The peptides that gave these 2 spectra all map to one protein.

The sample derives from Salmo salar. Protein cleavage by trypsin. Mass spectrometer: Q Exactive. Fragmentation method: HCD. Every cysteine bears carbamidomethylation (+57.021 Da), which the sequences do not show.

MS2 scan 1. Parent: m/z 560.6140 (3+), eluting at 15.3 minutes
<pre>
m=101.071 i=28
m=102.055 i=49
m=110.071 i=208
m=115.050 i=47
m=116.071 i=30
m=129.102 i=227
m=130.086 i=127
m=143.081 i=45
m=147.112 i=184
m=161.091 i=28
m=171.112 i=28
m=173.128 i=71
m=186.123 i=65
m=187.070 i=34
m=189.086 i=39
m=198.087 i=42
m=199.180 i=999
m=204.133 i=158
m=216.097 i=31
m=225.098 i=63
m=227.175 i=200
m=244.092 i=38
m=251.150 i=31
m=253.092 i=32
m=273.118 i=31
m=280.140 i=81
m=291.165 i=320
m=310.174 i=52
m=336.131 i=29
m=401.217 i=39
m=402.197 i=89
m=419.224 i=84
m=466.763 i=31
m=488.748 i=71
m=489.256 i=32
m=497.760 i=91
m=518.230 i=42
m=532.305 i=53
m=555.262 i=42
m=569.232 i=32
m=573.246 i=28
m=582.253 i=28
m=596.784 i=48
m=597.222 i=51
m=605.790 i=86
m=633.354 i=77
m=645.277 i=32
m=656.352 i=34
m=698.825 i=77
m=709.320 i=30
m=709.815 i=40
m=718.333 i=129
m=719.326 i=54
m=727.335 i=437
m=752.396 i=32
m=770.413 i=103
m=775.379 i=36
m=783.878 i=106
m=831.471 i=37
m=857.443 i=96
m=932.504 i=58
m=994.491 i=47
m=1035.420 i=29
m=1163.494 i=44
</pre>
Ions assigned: y1 = 147.112; y2 = 204.133; y3 = 291.165; y4 = 419.224; y5 = 532.305; y6 = 633.354; y7 = 770.413; y8 = 857.443; y9++ = 497.760; y10++ = 555.262; y11++ = 605.790; y13++ = 698.825; y14++ = 727.335; y15++ = 783.878; b2 = 227.175; y1-H2O = 129.102; y1-NH3 = 130.086; y2-H2O = 186.123; y4-H2O = 401.217; y4-NH3 = 402.197; y7-H2O = 752.396; y9-H2O++ = 488.748; y11-H2O++ = 596.784; y14-H2O++ = 718.333; a2 = 199.180; int. GG = 115.050; int. LG = 171.112; int. GE = 187.070; int. QS-H2O = 198.087; int. QS = 216.097; int. HS = 225.098; int. GGE = 244.092; int. DH = 253.092; int. QSG = 273.118; imm(Q) = 101.071; imm(E) = 102.055; imm(H) = 110.071
Peptide: LLGGETDHSHTLQSGK (prob. 0.99)

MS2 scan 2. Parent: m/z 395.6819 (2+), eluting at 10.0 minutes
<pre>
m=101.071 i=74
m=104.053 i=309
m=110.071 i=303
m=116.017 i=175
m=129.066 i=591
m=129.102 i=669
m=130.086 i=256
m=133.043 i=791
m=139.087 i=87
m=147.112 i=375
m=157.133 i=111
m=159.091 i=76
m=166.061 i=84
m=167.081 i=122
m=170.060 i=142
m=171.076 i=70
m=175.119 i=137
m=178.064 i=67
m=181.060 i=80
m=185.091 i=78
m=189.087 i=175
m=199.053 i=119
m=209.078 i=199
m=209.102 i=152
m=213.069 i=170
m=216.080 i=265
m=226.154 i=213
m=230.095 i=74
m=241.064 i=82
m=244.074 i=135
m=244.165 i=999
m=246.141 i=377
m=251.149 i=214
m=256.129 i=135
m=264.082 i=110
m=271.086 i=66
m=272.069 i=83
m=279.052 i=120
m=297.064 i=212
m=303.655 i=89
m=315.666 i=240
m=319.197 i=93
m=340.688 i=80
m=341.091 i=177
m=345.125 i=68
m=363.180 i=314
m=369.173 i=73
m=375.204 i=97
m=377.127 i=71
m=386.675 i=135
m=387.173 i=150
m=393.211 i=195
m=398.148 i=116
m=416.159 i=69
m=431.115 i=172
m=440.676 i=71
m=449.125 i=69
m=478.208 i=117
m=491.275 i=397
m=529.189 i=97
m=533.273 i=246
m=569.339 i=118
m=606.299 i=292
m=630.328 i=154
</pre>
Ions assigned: y1 = 147.112; y2 = 244.165; y3 = 375.204; y5 = 533.273; y6 = 630.328; y6++ = 315.666; b3 = 345.125; b4 = 416.159; y1-H2O = 129.102; y1-NH3 = 130.086; y2-H2O = 226.154; b4-H2O = 398.148; b5-H2O = 529.189; a1 = 133.043; a2 = 230.095; parent-H2O++ = 386.675; parent-NH3++ = 387.173; int. PSA = 256.129; imm(M) = 104.053
Peptide: CPSAMPK (prob. 0.99)

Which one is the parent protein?
Fetuin B (fetub, A0A1S3KK24).

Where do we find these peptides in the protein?
CPSAMPK (148-154), LLGGETDHSHTLQSGK (268-283).

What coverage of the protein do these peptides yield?
The protein has 515 residues and they cover 23 of them (4%).